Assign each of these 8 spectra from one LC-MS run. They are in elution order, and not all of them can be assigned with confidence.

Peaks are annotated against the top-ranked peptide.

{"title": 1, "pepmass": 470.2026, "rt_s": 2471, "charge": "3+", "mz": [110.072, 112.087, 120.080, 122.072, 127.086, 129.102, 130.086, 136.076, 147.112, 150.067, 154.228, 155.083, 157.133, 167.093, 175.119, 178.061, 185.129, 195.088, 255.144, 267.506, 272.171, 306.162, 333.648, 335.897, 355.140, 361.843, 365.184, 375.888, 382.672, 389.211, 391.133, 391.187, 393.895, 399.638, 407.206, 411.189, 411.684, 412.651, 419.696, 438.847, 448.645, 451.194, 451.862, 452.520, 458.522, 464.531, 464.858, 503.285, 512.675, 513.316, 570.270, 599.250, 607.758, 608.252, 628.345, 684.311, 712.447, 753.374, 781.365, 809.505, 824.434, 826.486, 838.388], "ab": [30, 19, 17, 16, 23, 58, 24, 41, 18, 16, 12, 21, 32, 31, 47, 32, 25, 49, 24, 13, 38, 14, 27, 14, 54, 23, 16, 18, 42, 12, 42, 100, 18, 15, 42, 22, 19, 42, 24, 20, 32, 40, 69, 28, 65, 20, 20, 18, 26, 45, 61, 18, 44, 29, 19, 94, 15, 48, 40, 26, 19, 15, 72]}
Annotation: 175.119 is y1; 272.171 is y2; 513.316 is y4; 628.345 is y5; 607.758 is y11^2; 451.194 is y12^3; 195.088 is b2; 391.133 is b8^2; 448.645 is b9^2; 512.675 is b10^2; 255.144 is y2-NH3; 306.162 is y5-NH3^2; 599.250 is y11-NH3^2; 167.093 is a2; 464.531 is precursor-NH3^3; 110.072 is H immonium; 112.087 is R-NH3 immonium; 136.076 is Y immonium
First choice: GHGGYVGDDQIPR + a calcium ion in place of two protons (+37.947 Da) (site open)
P(correct): 90%
Taxon: Bacillus atrophaeus

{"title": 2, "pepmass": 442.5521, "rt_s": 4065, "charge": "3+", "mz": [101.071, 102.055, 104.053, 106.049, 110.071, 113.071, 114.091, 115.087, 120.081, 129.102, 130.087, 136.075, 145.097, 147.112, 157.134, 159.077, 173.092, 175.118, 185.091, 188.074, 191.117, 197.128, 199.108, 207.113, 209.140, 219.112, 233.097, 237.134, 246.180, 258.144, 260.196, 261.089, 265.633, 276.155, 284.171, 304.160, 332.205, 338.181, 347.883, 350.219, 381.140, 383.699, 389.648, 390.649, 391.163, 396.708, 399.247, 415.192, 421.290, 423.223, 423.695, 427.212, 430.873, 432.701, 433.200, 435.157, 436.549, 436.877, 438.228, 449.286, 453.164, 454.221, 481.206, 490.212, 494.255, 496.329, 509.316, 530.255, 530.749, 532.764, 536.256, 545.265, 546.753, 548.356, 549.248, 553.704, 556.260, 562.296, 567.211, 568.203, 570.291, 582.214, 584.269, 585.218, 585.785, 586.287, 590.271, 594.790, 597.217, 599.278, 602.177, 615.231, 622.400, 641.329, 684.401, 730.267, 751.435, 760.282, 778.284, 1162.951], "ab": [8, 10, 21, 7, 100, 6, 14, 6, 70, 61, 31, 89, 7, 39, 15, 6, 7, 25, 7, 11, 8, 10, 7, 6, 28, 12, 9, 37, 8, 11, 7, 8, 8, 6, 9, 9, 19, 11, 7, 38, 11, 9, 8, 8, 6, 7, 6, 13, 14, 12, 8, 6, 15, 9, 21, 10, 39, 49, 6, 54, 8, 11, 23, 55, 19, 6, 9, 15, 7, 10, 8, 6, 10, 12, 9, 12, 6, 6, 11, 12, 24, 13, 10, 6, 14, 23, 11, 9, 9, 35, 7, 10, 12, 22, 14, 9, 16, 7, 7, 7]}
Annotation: 147.112 is y1; 615.231 is y5; 778.284 is y6; 389.648 is y6^2; 545.265 is y9^2; 594.790 is y10^2; 237.134 is b2; 350.219 is b3; 449.286 is b4; 548.356 is b5; 432.701 is b7^2; 490.212 is b8^2; 546.753 is b9^2; 590.271 is b10^2; 129.102 is y1-H2O; 130.087 is y1-NH3; 597.217 is y5-H2O; 760.282 is y6-H2O; 381.140 is y6-NH3^2; 536.256 is y9-H2O^2; 585.785 is y10-H2O^2; 586.287 is y10-NH3^2; 332.205 is b3-H2O; 423.695 is b7-H2O^2; 481.206 is b8-H2O^2; 209.140 is a2; 421.290 is a4; 436.549 is precursor-H2O^3; 436.877 is precursor-NH3^3; 110.071 is H immonium; 136.075 is Y immonium
First choice: HVLVVYDDLSK + a calcium ion in place of two protons (+37.947 Da) (site open)
P(correct): 90%
Taxon: Bacillus atrophaeus

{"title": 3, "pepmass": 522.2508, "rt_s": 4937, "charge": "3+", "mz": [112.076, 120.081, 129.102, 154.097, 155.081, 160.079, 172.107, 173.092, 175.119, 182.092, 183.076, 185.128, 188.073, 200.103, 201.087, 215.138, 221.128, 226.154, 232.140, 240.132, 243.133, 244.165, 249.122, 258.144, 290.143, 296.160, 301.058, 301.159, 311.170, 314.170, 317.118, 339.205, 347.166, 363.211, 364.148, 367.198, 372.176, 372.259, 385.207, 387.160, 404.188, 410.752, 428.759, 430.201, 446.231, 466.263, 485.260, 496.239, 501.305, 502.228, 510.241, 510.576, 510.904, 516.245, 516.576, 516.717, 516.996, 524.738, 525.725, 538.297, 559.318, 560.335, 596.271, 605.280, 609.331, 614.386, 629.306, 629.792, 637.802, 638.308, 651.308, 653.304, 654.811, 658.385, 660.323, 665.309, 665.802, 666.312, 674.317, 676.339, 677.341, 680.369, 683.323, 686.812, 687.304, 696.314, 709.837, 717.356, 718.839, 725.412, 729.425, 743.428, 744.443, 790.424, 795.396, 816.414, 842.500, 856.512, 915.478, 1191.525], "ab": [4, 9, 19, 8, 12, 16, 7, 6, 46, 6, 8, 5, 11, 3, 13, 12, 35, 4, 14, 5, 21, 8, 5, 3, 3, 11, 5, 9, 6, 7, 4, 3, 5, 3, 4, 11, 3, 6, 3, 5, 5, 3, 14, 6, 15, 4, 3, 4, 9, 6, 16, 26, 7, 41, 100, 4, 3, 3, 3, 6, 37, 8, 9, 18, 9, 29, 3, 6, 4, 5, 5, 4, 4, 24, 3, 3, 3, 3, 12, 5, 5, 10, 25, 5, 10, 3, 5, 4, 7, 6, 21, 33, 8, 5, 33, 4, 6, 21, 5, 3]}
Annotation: nothing assigned
First choice: not identified

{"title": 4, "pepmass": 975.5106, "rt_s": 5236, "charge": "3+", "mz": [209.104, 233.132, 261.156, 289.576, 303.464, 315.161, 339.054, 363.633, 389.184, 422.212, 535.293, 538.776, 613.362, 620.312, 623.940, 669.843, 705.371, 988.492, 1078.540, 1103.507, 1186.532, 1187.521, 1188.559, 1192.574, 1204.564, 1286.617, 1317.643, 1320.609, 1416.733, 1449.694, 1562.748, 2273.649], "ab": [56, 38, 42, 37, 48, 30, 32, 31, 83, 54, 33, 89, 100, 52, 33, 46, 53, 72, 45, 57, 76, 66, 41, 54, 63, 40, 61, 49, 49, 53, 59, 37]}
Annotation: 261.156 is y2; 988.492 is y9; 1204.564 is y11; 1317.643 is y12; 1416.733 is y13; 209.104 is b2; 422.212 is b4; 535.293 is b5; 538.776 is b11^2; 620.312 is b12^2; 669.843 is b13^2; 705.371 is b14^2
First choice: HANVIVAGDQAYVAVVLTN[+0.9840]GQKGEVENK
P(correct): 85%
Close rivals: other (confidence 15%)
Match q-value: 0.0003
Taxon: Bacillus atrophaeus

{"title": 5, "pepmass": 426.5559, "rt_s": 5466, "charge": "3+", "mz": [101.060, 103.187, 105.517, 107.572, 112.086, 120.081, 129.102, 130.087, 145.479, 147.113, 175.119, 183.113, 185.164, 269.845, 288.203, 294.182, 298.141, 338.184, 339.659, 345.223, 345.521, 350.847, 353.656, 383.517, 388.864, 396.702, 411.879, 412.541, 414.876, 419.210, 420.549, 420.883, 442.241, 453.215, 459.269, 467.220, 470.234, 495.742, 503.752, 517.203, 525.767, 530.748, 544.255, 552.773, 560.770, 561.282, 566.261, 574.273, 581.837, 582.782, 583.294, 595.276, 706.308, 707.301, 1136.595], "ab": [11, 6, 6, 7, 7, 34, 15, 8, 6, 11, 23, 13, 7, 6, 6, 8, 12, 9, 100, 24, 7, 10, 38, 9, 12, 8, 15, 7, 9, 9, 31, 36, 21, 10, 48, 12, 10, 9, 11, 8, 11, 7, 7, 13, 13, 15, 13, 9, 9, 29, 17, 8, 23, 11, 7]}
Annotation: 175.119 is y1; 288.203 is y2; 345.223 is y3; 459.269 is y4; 525.767 is y9^2; 350.847 is y9^3; 582.782 is y10^2; 388.864 is y10^3; 706.308 is b6; 442.241 is y4-NH3; 574.273 is y10-NH3^2; 420.549 is precursor-H2O^3; 420.883 is precursor-NH3^3; 112.086 is R-NH3 immonium
First choice: LNTLPELNGLR plus a calcium ion in place of two protons (+37.947 Da), site not determined
P(correct): 90%
Taxon: Bacillus atrophaeus

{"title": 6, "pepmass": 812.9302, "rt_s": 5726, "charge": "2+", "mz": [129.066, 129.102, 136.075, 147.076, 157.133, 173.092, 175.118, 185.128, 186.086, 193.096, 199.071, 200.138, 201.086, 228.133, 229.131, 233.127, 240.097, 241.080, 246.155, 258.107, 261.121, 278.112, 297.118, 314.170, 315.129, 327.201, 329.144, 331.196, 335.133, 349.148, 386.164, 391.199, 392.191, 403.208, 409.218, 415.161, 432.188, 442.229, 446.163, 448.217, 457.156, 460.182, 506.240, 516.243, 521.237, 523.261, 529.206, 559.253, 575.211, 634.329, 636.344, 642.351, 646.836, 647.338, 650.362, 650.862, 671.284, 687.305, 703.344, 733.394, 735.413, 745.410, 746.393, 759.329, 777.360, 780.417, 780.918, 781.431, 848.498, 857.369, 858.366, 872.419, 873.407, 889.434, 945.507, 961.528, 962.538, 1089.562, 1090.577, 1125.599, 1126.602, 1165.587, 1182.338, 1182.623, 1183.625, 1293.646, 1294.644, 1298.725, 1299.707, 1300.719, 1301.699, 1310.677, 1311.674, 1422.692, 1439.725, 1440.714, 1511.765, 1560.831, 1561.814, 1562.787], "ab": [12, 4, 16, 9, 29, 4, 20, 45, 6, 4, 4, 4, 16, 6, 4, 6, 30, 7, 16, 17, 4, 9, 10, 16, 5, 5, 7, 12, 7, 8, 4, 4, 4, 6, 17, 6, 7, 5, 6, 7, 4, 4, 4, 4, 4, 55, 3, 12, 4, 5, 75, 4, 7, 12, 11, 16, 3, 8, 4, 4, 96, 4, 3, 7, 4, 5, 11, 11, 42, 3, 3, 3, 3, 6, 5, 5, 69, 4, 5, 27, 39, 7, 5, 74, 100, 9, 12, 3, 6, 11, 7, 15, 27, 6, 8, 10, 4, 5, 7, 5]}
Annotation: 175.118 is y1; 246.155 is y2; 409.218 is y3; 523.261 is y4; 636.344 is y5; 735.413 is y6; 848.498 is y7; 962.538 is y8; 1125.599 is y9; 1182.623 is y10; 1310.677 is y11; 1439.725 is y12; 185.128 is b2; 314.170 is b3; 442.229 is b4; 889.434 is b8; 229.131 is y2-NH3; 392.191 is y3-NH3; 945.507 is y8-NH3; 1165.587 is y10-NH3; 1293.646 is y11-NH3; 1422.692 is y12-NH3; 759.329 is b7-NH3; 872.419 is b8-NH3; 157.133 is a2; 173.092 is internal-AE-CO; 186.086 is internal-QG; 200.138 is internal-NI-CO; 201.086 is internal-AE; 228.133 is internal-NI; 240.097 is internal-EQ-H2O; 258.107 is internal-EQ; 278.112 is internal-YN; 297.118 is internal-EQG-H2O; 315.129 is internal-EQG; 327.201 is internal-NIV; 329.144 is internal-AEQ; 335.133 is internal-GYN; 349.148 is internal-QGY; 386.164 is internal-AEQG; 391.199 is internal-YNI; 448.217 is internal-GYNI; 136.075 is Y immonium; 1126.602 is y9+i; 1183.625 is y10+i; 1294.644 is y11-NH3+i; 1311.674 is y11+i
First choice: LAEQGYNIVINYAR picked at isotope +1
P(correct): 99%
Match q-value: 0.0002
Taxon: Bacillus atrophaeus

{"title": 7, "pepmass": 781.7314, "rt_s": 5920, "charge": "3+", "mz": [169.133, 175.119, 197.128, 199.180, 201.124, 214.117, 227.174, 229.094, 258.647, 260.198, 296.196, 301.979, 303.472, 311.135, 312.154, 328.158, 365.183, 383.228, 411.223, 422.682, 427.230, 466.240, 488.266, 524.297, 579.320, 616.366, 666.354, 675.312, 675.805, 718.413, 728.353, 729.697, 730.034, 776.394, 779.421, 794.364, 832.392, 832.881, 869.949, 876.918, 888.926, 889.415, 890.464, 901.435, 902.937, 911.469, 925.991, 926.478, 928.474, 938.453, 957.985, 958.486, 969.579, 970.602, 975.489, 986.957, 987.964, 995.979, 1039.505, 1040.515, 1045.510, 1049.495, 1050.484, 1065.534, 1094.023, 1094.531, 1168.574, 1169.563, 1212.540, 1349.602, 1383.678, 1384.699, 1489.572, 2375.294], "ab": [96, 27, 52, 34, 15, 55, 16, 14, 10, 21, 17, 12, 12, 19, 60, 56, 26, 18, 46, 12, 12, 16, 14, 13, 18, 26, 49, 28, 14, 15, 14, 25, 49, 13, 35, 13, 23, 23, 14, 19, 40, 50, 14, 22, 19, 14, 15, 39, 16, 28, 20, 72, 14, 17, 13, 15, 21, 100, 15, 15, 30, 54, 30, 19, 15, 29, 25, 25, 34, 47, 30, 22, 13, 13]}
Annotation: 175.119 is y1; 466.240 is y3; 579.320 is y4; 666.354 is y5; 779.421 is y6; 1039.505 is y8; 1168.574 is y9; 1383.678 is y11; 901.435 is y15^2; 957.985 is y16^2; 214.117 is b2; 328.158 is b3; 427.230 is b4; 958.486 is b9; 1045.510 is b10; 311.135 is b3-NH3; 1040.515 is y8+i
First choice: VNNVLGM[+15.9949]TISKEEMISIYQR picked at isotope +2
P(correct): 85%
Close rivals: other (confidence 15%)
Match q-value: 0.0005
Taxon: Bacillus atrophaeus

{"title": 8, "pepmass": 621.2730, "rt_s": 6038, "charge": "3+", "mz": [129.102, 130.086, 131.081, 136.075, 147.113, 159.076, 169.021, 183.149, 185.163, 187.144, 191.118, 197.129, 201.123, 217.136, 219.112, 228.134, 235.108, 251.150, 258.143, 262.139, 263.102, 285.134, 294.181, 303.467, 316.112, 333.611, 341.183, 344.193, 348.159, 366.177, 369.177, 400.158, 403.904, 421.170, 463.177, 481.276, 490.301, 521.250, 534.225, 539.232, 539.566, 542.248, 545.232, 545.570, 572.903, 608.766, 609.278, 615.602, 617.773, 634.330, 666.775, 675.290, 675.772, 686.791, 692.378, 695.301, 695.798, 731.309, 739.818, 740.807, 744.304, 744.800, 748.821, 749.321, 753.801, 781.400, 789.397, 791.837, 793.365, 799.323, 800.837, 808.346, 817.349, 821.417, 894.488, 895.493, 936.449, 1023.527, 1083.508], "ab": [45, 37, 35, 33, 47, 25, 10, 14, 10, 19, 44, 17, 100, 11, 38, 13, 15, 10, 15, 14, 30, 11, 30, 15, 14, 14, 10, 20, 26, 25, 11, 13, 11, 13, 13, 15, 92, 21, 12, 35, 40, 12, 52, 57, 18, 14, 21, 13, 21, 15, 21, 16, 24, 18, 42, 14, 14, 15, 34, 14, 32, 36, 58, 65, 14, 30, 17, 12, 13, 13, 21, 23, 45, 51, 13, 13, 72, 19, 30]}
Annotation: 147.113 is y1; 262.139 is y2; 617.773 is y9^2; 675.290 is y10^2; 748.821 is y11^2; 817.349 is y12^2; 545.232 is y12^3; 366.177 is b3; 534.225 is b8^2; 800.837 is b12^2; 129.102 is y1-H2O; 130.086 is y1-NH3; 608.766 is y9-H2O^2; 666.775 is y10-NH3^2; 739.818 is y11-H2O^2; 808.346 is y12-H2O^2; 791.837 is b12-H2O^2; 201.123 is a2; 615.602 is precursor-NH3^3; 400.158 is internal-HFD; 136.075 is Y immonium; 545.570 is y12^3+i; 749.321 is y11^2+i
First choice: DIHFDFEYLRPEDK and a calcium ion in place of two protons (+37.947 Da), position not fixed by the fragments
P(correct): 90%
Taxon: Bacillus atrophaeus

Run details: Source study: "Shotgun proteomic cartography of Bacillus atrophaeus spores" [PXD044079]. This sample is of Bacillus atrophaeus ATCC 9372 origin. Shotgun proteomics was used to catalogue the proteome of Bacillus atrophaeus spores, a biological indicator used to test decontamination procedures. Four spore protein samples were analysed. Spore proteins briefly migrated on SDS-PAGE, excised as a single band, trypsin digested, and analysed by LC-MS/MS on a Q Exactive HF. Digest: trypsin. The data come from Q Exactive HF.